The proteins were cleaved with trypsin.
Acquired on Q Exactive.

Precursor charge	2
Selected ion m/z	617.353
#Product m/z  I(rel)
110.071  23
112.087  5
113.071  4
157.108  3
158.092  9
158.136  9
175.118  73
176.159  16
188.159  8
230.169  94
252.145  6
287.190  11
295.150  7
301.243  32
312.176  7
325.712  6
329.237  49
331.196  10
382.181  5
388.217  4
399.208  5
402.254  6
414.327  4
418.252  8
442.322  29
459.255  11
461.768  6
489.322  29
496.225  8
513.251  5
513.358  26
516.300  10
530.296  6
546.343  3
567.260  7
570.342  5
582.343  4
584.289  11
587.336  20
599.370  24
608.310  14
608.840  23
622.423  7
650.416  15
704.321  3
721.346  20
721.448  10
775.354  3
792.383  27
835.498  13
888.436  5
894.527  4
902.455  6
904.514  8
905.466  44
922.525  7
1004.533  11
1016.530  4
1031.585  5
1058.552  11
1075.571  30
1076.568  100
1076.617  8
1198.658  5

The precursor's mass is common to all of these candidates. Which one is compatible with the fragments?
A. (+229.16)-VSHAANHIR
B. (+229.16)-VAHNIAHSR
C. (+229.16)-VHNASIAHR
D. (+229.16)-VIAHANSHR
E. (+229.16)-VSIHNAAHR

Answer D: (+229.16)-VIAHANSHR. b and y ions matched to peaks: 4 for A, 7 for B, 7 for C, 19 for D and 7 for E.

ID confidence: secure
Peaks accounted for:
110.07,immonium H
112.09,immonium R-NH3
157.11,y1-H2O
158.09,y1-NH3
175.12,y1
230.17,cleaved tag
295.15,y2-NH3
301.24,a1
312.18,y2
325.71,b4++
329.24,b1
382.18,y3-NH3
399.21,y3
414.33,a2
418.25,b6++
442.32,b2
461.77,b7++
496.23,y4-NH3
513.25,y4
513.36,b3
530.30,b8++
567.26,y5-NH3
584.29,y5
608.84,parent-NH3++
622.42,a4
650.42,b4
704.32,y6-NH3
721.35,y6
721.45,b5
775.35,y7-NH3
792.38,y7
835.50,b6
888.44,y8-NH3
894.53,a7
904.51,b7-H2O
905.47,y8
922.53,b7